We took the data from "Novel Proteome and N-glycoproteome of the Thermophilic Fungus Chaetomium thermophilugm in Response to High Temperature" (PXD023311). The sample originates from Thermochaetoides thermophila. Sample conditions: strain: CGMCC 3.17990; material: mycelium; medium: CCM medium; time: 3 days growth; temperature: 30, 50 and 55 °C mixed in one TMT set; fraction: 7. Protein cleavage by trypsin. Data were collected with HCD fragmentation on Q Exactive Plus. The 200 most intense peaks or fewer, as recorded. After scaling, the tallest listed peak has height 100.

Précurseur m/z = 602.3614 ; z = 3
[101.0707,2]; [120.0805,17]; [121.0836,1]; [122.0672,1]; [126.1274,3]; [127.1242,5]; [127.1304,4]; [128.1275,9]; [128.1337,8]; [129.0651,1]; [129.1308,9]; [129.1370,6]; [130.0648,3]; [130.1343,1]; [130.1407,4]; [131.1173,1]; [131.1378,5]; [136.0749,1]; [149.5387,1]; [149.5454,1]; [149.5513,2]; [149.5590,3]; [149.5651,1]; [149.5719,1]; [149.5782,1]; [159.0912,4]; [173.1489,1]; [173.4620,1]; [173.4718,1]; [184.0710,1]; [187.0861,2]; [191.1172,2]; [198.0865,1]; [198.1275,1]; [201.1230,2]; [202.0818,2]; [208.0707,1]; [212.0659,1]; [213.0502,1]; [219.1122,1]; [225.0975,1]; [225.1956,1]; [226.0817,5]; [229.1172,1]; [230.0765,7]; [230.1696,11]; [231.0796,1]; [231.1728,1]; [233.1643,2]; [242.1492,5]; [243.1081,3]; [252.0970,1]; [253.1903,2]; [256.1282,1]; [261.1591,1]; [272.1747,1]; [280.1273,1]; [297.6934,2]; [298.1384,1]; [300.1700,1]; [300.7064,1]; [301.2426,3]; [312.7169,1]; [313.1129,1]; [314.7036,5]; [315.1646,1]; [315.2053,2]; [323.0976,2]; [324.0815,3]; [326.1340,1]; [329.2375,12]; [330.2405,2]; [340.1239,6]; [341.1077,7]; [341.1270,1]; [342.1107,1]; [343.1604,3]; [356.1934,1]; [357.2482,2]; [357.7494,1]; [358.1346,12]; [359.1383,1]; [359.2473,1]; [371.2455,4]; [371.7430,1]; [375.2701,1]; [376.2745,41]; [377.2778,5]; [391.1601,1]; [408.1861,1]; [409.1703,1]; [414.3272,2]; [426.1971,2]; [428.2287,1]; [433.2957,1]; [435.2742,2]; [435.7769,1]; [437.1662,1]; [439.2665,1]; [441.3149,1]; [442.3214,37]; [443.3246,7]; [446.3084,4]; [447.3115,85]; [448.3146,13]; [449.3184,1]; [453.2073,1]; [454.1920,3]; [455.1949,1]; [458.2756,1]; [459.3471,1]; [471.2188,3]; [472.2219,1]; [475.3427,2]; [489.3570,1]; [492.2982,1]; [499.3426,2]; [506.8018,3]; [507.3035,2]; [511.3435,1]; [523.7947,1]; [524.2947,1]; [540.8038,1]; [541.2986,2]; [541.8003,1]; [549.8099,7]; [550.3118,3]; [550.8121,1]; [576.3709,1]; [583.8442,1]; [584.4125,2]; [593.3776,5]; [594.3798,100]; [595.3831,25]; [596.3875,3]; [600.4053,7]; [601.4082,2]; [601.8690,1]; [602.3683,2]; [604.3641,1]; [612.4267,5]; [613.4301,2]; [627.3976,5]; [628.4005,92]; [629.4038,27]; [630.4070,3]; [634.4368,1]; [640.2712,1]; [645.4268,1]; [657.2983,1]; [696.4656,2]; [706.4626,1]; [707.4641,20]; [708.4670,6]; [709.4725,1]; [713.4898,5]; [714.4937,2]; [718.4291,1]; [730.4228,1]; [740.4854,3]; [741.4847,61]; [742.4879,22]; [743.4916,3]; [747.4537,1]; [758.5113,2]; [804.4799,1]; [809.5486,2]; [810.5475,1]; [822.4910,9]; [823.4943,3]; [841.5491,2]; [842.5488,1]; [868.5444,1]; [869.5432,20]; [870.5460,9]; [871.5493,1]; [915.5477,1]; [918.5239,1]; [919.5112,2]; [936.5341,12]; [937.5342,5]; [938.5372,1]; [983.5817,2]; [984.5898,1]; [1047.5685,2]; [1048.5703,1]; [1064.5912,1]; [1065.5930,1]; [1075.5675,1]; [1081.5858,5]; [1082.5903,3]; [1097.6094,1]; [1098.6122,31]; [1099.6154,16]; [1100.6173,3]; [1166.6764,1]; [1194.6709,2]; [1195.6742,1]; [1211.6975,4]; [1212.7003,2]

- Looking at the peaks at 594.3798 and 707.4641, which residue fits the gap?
  Here the gap is 113.0843, a match for leucine or isoleucine (L/I) with its residue mass of 113.0841.

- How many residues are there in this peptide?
  11 residues.

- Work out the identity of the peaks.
  594.3798 = y3 | 628.4005 = b3 | 447.3115 = y2 | 741.4847 = b4 | 376.2745 = y1 | 442.3214 = b2 | 1098.6122 = b7 | 629.4038 = b3 isotope | 595.3831 = y3 isotope | 742.4879 = b4 isotope | 707.4641 = y4 | 869.5432 = b5 | 120.0805 = Imm-F | 1099.6154 = b7 isotope | 448.3146 = y2 isotope | 358.1346 = int. QND | 936.5341 = y6 | 329.2375 = b1 | 230.1696 = tag ion | 128.1275 = tag reporter | 822.4910 = y5 | 870.5460 = b5 isotope | 129.1308 = tag reporter | 128.1337 = tag reporter | 230.0765 = int. ND | 443.3246 = b2 isotope | 600.4053 = a3 | 129.1370 = tag reporter | 708.4670 = y4 isotope | 713.4898 = a4 | 377.2778 = y1 isotope | 1081.5858 = b7-NH3 | 242.1492 = int. IQ | 127.1242 = tag reporter | 131.1378 = tag reporter | 937.5342 = y6 isotope | 159.0912 = Imm-W | 130.1407 = tag reporter | 127.1304 = tag reporter | 1211.6975 = b8 | 471.2188 = int. IQND | 301.2426 = a1 | 823.4943 = y5 isotope | 343.1604 = int. NDL | 1100.6173 = b7 2nd isotope | 243.1081 = int. QN | 630.4070 = b3 2nd isotope | 126.1274 = tag reporter | 596.3875 = y3 2nd isotope | 1082.5903 = b7-NH3 isotope | 743.4916 = b4 2nd isotope | 233.1643 = int. LF-CO | 201.1230 = int. DL-CO | 841.5491 = a5 | 101.0707 = Imm-Q | 714.4937 = a4 isotope | 1194.6709 = b8-NH3 | 601.4082 = a3 isotope | 1212.7003 = b8 isotope | 297.6934 = y3++ | 983.5817 = b6 | 919.5112 = y6-NH3 | 191.1172 = int. FA-CO | 202.0818 = int. ND-CO | 414.3272 = a2 | 1047.5685 = y7-NH3 | 330.2405 = b1 isotope | 359.1383 = int. QND isotope | 871.5493 = b5 2nd isotope | 272.1747 = int. IW-CO | 576.3709 = y3-H2O | 300.1700 = int. IW | 1195.6742 = b8-NH3 isotope | 1064.5912 = y7 | 449.3184 = y2 2nd isotope | 523.7947 = y7-H2O++ | 121.0836 = Imm-F isotope | 938.5372 = y6 2nd isotope | 984.5898 = b6 isotope | 261.1591 = int. LF | 842.5488 = a5 isotope | 219.1122 = int. FA | 231.1728 = tag ion isotope | 709.4725 = y4 2nd isotope | 359.2473 = y1-NH3 | 918.5239 = y6-H2O | 524.2947 = y7-H2O++ isotope | 1065.5930 = y7 isotope | 229.1172 = int. DL | 472.2219 = int. IQND isotope | 1048.5703 = y7-NH3 isotope | 804.4799 = y5-H2O | 428.2287 = int. WIQ | 130.1343 = tag reporter | 231.0796 = int. ND isotope | 356.1934 = int. IQN

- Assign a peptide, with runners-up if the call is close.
  (+229.16)-VIWIQNDLFAK(+229.16) - very strong, 99%

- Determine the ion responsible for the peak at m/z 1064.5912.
  The peak at m/z 1064.5912 comes from y7, that is, the last 7 residues (QNDLFAK), charge 1+.

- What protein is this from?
  Globin-sensor domain-containing protein (CTHT_0003760, G0RZQ1, Chaetomium thermophilum), residues 182 to 192.

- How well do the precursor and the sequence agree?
  The m/z should be 602.3624 in theory, so the error is -1.6 ppm.